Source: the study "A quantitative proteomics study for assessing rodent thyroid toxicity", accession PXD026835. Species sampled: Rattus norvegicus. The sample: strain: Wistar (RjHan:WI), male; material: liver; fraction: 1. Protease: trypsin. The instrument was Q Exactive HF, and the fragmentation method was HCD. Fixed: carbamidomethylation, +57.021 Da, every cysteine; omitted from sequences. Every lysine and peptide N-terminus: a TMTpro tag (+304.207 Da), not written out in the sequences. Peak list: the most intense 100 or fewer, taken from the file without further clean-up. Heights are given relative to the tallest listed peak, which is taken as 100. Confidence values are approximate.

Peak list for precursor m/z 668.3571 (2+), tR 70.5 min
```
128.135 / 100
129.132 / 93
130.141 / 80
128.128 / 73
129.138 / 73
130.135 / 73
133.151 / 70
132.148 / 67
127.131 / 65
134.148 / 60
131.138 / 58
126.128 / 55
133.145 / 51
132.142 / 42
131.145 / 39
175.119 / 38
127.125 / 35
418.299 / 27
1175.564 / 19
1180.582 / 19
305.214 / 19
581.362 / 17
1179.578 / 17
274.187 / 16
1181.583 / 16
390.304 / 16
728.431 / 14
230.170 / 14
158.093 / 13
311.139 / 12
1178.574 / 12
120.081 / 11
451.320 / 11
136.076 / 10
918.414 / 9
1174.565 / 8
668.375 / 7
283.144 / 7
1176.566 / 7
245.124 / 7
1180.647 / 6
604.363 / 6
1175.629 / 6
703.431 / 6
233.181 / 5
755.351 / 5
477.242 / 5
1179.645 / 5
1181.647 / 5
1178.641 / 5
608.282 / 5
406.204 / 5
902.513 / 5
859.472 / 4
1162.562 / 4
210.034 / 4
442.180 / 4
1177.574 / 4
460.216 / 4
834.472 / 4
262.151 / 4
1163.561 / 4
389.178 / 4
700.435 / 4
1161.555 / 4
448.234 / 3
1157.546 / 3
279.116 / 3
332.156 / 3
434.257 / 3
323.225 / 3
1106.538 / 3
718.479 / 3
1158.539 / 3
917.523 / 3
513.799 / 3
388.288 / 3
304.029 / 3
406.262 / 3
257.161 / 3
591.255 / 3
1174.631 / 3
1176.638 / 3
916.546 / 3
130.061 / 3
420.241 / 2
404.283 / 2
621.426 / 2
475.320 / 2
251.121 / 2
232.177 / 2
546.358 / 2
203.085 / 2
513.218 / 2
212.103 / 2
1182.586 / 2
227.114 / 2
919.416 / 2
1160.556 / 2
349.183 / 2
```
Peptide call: IYFMAGSSR (prob. 0.99)
Modified residues: only the fixed ones; Precursor error: +1.4 ppm; Intensity explained: 80%; Bond coverage: 8 of 8; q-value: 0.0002; Source protein: Endoplasmin (Hsp90b1, Q66HD0); Residues: 538-546; Taxon: Rattus norvegicus
Annotated peaks:
128.14	tag reporter
129.13	tag reporter
130.14	tag reporter
128.13	tag reporter
129.14	tag reporter
130.14	tag reporter
133.15	tag reporter
132.15	tag reporter
127.13	tag reporter
134.15	tag reporter
131.14	tag reporter
126.13	tag reporter
133.15	tag reporter
132.14	tag reporter
131.15	tag reporter
175.12	y1
127.13	tag reporter
418.30	b1
305.21	tag ion
581.36	b2
390.30	a1
728.43	b3
158.09	y1-NH3
120.08	F immonium
136.08	Y immonium
918.41	y8
245.12	y2-NH3
755.35	y7
477.24	y5
608.28	y6
406.20	y4
859.47	b4
442.18	YFM internal
460.22	y5-NH3
262.15	y2
389.18	y4-NH3
700.44	a3
332.16	y3-NH3
591.26	y6-NH3
513.22	YFMA internal
919.42	y8 13C
349.18	y3